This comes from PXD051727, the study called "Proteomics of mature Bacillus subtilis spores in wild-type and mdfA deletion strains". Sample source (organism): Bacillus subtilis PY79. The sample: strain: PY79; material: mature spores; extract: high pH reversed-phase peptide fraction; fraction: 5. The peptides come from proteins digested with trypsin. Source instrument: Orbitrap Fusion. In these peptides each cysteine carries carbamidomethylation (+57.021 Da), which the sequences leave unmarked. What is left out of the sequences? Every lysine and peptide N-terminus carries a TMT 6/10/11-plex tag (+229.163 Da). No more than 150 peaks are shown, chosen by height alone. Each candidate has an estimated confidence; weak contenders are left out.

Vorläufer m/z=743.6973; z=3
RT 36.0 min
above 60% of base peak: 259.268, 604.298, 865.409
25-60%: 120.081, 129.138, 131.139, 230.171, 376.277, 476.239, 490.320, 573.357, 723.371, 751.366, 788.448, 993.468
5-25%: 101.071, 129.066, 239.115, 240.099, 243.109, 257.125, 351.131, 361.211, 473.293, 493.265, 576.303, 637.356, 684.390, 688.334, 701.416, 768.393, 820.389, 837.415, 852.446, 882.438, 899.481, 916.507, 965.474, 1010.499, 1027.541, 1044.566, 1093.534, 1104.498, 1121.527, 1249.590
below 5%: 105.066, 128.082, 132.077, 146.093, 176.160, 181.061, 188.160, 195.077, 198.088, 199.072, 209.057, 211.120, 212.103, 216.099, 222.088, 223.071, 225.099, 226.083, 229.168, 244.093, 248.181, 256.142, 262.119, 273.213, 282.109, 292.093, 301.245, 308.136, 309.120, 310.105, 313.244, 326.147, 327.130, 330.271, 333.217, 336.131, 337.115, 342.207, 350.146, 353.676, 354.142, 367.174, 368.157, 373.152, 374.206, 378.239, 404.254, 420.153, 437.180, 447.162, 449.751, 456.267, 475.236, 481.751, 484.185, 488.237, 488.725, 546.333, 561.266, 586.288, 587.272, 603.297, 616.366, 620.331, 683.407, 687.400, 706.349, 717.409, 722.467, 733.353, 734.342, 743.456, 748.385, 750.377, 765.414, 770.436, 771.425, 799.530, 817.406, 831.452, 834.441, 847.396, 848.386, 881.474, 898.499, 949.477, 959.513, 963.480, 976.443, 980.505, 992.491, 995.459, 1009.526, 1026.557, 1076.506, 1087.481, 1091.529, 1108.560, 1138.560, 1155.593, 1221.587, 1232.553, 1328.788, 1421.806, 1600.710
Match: MDQFNQQQQSQM[Oxidation]NK 99%
PTMs: oxidation on M12
Chemical formula: C86[13C]8H151N25[15N]2O31S2
Calculated monoisotopic mass: 2228.0720 Da
Matched intensity: 66%
Bonds covered: 13 of 13
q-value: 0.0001
Protein's organism: Bacillus subtilis
Annotated peaks:
mz,ion
101.071,imm Q
120.081,imm F
129.138,reporter ion
131.139,reporter ion
198.088,internal-QS-H2O
216.099,internal-QS
230.171,whole tag
243.109,internal-NQ
244.093,internal-DQ
257.125,internal-QQ
262.119,internal-FN
333.217,a1
361.211,b1
376.277,y1
473.293,y2-NH3
476.239,b2
481.751,y6-H2O^2
490.320,y2
573.357,y3-CH4SO
576.303,a3
586.288,b3-H2O
587.272,b3-NH3
604.298,b3
620.331,y3-NH3
637.356,y3
701.416,y4-CH4SO
723.371,a4
733.353,b4-H2O
734.342,b4-NH3
748.385,y4-NH3
751.366,b4
765.414,y4
788.448,y5-CH4SO
834.441,y5-H2O
837.415,a5
847.396,b5-H2O
848.386,b5-NH3
852.446,y5
865.409,b5
916.507,y6-CH4SO
963.480,y6-NH3
965.474,a6
976.443,b6-NH3
980.505,y6
993.468,b6
1044.566,y7-CH4SO
1091.529,y7-NH3
1093.534,a7
1104.498,b7-NH3
1108.560,y7
1121.527,b7
1221.587,a8
1232.553,b8-NH3
1249.590,b8